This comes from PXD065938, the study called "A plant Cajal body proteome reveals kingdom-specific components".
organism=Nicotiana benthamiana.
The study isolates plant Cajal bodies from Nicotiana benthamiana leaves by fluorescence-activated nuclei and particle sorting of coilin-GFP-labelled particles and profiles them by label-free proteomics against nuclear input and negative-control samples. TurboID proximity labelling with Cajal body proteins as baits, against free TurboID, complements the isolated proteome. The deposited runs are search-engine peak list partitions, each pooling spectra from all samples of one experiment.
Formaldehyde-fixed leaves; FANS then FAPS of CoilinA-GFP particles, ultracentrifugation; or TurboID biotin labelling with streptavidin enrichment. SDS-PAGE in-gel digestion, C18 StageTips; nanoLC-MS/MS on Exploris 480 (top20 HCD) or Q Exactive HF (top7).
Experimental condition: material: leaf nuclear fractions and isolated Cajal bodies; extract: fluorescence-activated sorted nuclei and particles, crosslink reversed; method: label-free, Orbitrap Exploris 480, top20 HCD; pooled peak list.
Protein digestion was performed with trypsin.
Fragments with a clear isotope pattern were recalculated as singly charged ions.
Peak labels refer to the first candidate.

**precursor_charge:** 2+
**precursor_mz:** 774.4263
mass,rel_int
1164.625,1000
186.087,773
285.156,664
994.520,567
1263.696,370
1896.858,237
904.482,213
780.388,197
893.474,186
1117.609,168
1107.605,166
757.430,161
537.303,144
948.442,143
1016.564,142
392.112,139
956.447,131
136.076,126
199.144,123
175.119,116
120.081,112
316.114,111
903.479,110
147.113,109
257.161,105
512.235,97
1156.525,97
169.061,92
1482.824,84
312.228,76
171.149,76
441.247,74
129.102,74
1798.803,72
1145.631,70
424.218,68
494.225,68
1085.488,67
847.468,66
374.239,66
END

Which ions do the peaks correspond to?
147.113 -> y1 +K | 374.239 -> y3 +QV | 537.303 -> y4 +Y | 780.388 -> y6 +NE | 893.474 -> y7 +I | 994.520 -> y8 +T | 1107.605 -> y9 +I | 1164.625 -> y10 +G | 1263.696 -> y11 +V | 186.087 -> b2 +AN | 285.156 -> b3 +V | 441.247 -> b5 +VG | 129.102 -> y1-H2O | 169.061 -> b2-NH3 | 424.218 -> b5-NH3 | 257.161 -> a3 | 171.149 -> internal VV-CO | 199.144 -> internal VV | 136.076 -> Y immonium

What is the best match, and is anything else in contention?
ANVVGITINEYQVK (confidence 0.99)

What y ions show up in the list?
y1, y3, y4, y6, y7, y8, y9, y10 and y11.